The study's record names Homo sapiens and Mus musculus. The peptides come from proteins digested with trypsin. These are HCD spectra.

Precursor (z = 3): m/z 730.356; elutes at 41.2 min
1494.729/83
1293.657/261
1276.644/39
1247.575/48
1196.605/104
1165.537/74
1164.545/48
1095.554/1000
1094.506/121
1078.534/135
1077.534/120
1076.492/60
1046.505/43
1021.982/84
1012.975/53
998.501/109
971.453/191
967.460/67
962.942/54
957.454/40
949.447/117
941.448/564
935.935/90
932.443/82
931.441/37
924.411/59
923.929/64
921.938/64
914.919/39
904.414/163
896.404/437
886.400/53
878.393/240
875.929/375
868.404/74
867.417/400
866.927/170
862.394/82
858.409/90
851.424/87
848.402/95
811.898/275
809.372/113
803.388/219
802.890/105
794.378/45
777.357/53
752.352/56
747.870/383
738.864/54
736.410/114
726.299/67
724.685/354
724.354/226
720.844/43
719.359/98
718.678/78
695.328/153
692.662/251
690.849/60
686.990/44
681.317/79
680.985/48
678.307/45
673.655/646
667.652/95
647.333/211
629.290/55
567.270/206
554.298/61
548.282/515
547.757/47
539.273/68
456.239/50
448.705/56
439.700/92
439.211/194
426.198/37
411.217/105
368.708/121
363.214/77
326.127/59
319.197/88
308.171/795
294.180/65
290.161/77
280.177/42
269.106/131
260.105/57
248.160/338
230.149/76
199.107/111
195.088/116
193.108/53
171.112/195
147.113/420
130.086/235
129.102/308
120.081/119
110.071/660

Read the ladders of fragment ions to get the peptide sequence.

The precursor ion (m/z 730.356, charge 3+) has a neutral mass of 2188.046 Da.

From the C-terminus, the y series, with water plus one proton (19.018) as its origin:
y1 147.113: +128.095 = K
y2 248.160: +101.047 = T
y3 319.197: +71.037 = A
y ion 736.410: +417.213 = an unassigned stretch
y ion 998.501: +262.091 = possibly D + F, or M + M (order not shown)
y ion 1095.554: +97.053 = P
y ion 1196.605: +101.051 = T
y ion 1293.657: +97.052 = P
y ion 1494.729: +201.072 = possibly N + S (order not shown)
The gap from the last y ion to the whole peptide (MH+) is 694.32, which corresponds to an unassigned stretch

b series from the N-terminal end, starting value H+ (1.007):
b2 171.112: +170.105 = possibly A + V, or G + L/I (order not shown)
b3 308.171: +137.059 = H
b4 439.211: +131.040 = M
b5 567.270: +128.059 = Q
b6 695.328: +128.058 = Q
b7 752.352: +57.024 = G
b8 809.372: +57.020 = G
b9 896.404: +87.032 = S
b11 1094.506: +198.102 = possibly P + T (order not shown)

These singly charged ions give only part of the sequence: <gap 170.105>HMQQGGSPTP<gap 262.091><gap 417.213>ATK.

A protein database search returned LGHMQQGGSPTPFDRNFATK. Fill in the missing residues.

170.105: LG, 170.106 by calculation
262.091: FD, 262.095 by calculation
417.213: RNF, 417.212 by calculation
Whole peptide: calculated 2188.048 Da, measured 2188.046.

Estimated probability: 99%
Assignments: y1 (147.11); y2 (248.16); y3 (319.20); y6 (736.41); y6++ (368.71); y8 (998.50); y9 (1095.55); y9++ (548.28); y10 (1196.61); y11 (1293.66); y11++ (647.33); y12++ (690.85); y13++ (719.36); y14 (1494.73); y14++ (747.87); y15++ (811.90); y16++ (875.93); y17++ (941.45); y18+++ (673.66); y19+++ (692.66); b2 (171.11); b3 (308.17); b4 (439.21); b5 (567.27); b6 (695.33); b7 (752.35); b8 (809.37); b9 (896.40); b9++ (448.71); b11 (1094.51); b11++ (547.76); b16++ (862.39); b17++ (935.94); b18++ (971.45); b19++ (1021.98); y1-H2O (129.10); y1-NH3 (130.09); y2-H2O (230.15); y9-NH3 (1078.53); y9-H2O++ (539.27); y14-H2O++ (738.86); y15-H2O++ (802.89); y15-NH3++ (803.39); y16-H2O++ (866.93); y16-NH3++ (867.42); y17-H2O++ (932.44); b3-H2O (290.16); b6-NH3 (678.31); b9-H2O (878.39); b9-H2O++ (439.70); b11-H2O (1076.49); b18-NH3++ (962.94); b19-H2O++ (1012.98); a3 (280.18); a4 (411.22); a9 (868.40); precursor-H2O+++ (724.35); precursor-NH3+++ (724.69); int. GH (195.09); int. PT (199.11); int. MQ (260.11); int. HM (269.11); int. GHM (326.13); immonium H (110.07); immonium F (120.08)